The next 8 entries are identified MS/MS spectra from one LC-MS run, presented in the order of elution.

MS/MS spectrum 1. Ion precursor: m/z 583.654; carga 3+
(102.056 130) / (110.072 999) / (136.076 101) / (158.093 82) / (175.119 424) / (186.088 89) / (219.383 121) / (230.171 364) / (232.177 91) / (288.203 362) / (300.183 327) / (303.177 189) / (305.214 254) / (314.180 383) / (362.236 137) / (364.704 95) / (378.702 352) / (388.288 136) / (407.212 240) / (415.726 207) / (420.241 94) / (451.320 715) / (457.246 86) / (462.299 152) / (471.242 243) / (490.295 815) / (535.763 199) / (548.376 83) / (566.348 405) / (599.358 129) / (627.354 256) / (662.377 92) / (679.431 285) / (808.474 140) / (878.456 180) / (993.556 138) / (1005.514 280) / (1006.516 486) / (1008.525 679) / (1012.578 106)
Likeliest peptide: [TMTpro]-GQHEGQELDK[TMTpro] - confident, 99%
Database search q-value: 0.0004
Observed mass: 1747.940 Da
Ions assigned: 102.056 E immonium | 110.072 H immonium | 158.093 internal GQ-CO | 186.088 internal GQ | 305.214 cleaved tag | 314.180 b_3²⁺ | 362.236 b_1 | 378.702 b_4²⁺ | 407.212 b_5²⁺ | 451.320 y_1 | 462.299 a_2 | 471.242 b_6²⁺ | 490.295 b_2 | 535.763 b_7²⁺ | 566.348 y_2 | 599.358 a_3 | 627.354 b_3 | 679.431 y_3 | 808.474 y_4 | 993.556 y_6

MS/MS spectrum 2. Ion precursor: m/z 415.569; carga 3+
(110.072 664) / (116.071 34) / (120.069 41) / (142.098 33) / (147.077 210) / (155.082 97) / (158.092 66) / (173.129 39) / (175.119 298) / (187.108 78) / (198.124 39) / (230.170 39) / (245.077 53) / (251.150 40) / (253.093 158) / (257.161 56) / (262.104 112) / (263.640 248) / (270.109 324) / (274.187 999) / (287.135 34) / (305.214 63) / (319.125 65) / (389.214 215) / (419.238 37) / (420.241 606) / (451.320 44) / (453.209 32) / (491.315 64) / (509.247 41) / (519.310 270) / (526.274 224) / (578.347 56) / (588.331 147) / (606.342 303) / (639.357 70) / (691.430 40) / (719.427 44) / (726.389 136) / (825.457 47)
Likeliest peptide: [TMTpro]-DVSLHDVR - confident, 99%
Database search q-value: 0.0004
Observed mass: 1243.685 Da
Ions assigned: 110.072 H immonium | 158.092 y_1-NH3 | 175.119 y_1 | 187.108 internal VS | 251.150 internal LH | 253.093 internal HD | 257.161 y_2-NH3 | 263.640 y_4²⁺ | 274.187 y_2 | 305.214 cleaved tag | 389.214 y_3 | 420.241 b_1 | 453.209 internal SLHD | 491.315 a_2 | 509.247 y_4-NH3 | 519.310 b_2 | 526.274 y_4 | 578.347 a_3 | 588.331 b_3-H2O | 606.342 b_3 | 639.357 y_5 | 691.430 a_4 | 719.427 b_4 | 726.389 y_6 | 825.457 y_7

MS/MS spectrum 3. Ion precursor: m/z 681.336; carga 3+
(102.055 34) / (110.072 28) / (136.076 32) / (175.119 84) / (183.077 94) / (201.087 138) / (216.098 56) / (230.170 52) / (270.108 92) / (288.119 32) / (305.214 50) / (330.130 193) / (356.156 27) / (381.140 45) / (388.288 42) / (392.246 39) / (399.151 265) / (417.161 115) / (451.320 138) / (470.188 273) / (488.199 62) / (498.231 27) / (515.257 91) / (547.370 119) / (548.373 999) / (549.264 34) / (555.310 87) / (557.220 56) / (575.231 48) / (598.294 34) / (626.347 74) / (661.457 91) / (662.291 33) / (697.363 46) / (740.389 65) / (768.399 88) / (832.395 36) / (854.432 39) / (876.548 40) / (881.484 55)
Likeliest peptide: [TMTpro]-SYANNNELAVM[Oxidation]PQDR - confident, 99%
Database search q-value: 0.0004
Observed mass: 2040.986 Da
Ions assigned: 102.055 E immonium | 136.076 Y immonium | 175.119 y_1 | 305.214 cleaved tag | 392.246 b_1 | 498.231 y_4-NH3 | 515.257 y_4 | 555.310 b_2 | 598.294 y_5-CH4SO | 626.347 b_3 | 662.291 y_5 | 697.363 y_6-CH4SO | 740.389 b_4 | 768.399 y_7-CH4SO | 832.395 y_7 | 854.432 b_5 | 881.484 y_8-CH4SO

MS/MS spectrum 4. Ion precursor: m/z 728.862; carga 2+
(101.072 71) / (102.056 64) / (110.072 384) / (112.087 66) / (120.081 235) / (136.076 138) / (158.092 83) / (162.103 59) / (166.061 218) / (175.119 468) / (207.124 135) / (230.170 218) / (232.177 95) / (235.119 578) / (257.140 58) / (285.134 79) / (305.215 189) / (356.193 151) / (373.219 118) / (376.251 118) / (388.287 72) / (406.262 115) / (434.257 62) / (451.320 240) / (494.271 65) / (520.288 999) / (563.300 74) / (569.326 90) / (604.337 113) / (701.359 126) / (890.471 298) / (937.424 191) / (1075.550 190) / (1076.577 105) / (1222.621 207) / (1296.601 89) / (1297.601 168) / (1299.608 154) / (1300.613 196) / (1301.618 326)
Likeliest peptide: [TMTpro]-AGMEEDFPTR - fairly confident, 90%
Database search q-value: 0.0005
Observed mass: 1455.709 Da
Ions assigned: 102.056 E immonium | 112.087 R-NH3 immonium | 120.081 F immonium | 158.092 y_1-NH3 | 175.119 y_1 | 305.215 cleaved tag | 356.193 y_3-NH3 | 373.219 y_3 | 376.251 b_1 | 520.288 y_4 | 937.424 b_6

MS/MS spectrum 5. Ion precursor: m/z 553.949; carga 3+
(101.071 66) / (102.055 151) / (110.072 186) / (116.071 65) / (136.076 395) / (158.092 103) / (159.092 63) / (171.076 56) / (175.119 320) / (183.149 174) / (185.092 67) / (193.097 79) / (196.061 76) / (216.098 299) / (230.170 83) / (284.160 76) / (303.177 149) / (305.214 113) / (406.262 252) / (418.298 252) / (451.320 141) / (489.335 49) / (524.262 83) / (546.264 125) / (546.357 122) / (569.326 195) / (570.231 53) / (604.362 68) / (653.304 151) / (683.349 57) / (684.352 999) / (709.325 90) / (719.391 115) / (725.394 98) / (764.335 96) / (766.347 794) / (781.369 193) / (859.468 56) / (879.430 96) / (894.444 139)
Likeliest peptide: [TMTpro]-TYDPIGYNEGAR - confident, 99%
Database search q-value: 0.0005
Observed mass: 1658.825 Da
Ions assigned: 102.055 E immonium | 136.076 Y immonium | 158.092 y_1-NH3 | 175.119 y_1 | 303.177 y_3 | 305.214 cleaved tag | 406.262 b_1 | 546.264 y_5 | 569.326 b_2 | 684.352 b_3 | 709.325 y_6 | 766.347 y_7 | 879.430 y_8

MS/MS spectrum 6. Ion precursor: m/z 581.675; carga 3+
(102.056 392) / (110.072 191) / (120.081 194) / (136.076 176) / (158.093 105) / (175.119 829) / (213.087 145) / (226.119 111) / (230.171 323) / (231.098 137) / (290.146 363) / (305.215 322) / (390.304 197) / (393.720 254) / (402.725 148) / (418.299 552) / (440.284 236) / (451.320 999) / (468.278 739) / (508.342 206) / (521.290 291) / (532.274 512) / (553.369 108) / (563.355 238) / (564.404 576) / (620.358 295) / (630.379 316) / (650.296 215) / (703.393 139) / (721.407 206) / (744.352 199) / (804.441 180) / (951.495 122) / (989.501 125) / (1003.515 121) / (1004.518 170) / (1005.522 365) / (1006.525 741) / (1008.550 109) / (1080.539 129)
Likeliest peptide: [TMTpro]-SEVTTEEVLK[TMTpro] - confident, 99%
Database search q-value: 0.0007
Observed mass: 1742.003 Da
Ions assigned: 102.056 E immonium | 305.215 cleaved tag | 451.320 y_1 | 521.290 b_2 | 564.404 y_2 | 620.358 b_3 | 703.393 b_4-H2O | 721.407 b_4 | 804.441 b_5-H2O | 951.495 b_6 | 1080.539 b_7

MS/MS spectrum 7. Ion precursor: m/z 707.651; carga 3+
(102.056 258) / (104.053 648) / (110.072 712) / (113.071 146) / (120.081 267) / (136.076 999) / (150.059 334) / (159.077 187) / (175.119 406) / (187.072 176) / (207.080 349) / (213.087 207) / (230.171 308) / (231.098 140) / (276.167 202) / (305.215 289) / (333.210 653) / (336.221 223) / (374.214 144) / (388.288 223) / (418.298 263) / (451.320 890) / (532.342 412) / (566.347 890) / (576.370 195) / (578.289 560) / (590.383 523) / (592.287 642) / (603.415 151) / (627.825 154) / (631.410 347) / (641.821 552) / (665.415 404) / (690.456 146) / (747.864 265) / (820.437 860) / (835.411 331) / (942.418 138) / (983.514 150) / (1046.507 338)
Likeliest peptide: [TMTpro]-ADENTPNHVPDMASMGM - fairly confident, 90%
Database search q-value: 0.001
Observed mass: 2119.931 Da
Ions assigned: 102.056 E immonium | 104.053 M immonium | 110.072 H immonium | 150.059 y_1 | 207.080 y_2 | 305.215 cleaved tag | 592.287 b_8²⁺ | 641.821 b_9²⁺ | 747.864 b_11²⁺ | 835.411 b_5 | 1046.507 b_7

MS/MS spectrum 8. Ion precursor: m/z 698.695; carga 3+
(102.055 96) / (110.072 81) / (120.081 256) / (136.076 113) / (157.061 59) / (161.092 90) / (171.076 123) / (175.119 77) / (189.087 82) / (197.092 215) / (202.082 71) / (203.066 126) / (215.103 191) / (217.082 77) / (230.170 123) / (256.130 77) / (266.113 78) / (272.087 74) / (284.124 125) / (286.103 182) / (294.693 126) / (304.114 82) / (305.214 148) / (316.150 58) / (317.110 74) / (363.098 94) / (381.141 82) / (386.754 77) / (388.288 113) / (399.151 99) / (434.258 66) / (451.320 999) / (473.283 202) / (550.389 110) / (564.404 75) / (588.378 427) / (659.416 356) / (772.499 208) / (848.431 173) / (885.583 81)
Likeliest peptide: [Acetyl]-ATSDSEFNSDLLLAHK[TMTpro] - fairly confident, 90%
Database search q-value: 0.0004
Observed mass: 2093.063 Da
Ions assigned: 102.055 E immonium | 110.072 H immonium | 120.081 F immonium | 161.092 internal TS-CO | 171.076 internal TS-H2O | 189.087 internal TS | 197.092 b_2-H2O | 202.082 internal NS | 203.066 internal SD | 215.103 b_2 | 217.082 internal SE | 284.124 b_3-H2O | 286.103 internal TSD-H2O | 294.693 y_2²⁺ | 304.114 internal TSD | 305.214 cleaved tag | 316.150 internal SDL | 317.110 internal NSD | 386.754 y_4²⁺ | 399.151 b_4-H2O | 451.320 y_1 | 588.378 y_2 | 659.416 y_3 | 772.499 y_4 | 885.583 y_5

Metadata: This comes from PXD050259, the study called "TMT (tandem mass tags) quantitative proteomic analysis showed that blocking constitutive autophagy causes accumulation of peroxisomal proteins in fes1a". In terms of species, the sample is from Arabidopsis thaliana. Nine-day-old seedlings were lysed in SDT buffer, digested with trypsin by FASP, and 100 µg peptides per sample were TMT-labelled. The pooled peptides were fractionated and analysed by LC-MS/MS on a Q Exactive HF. Sample details: material: seedlings; medium: MS solid medium. Proteolysis: trypsin. The spectra come from Q Exactive HF, and fragmentation was by HCD.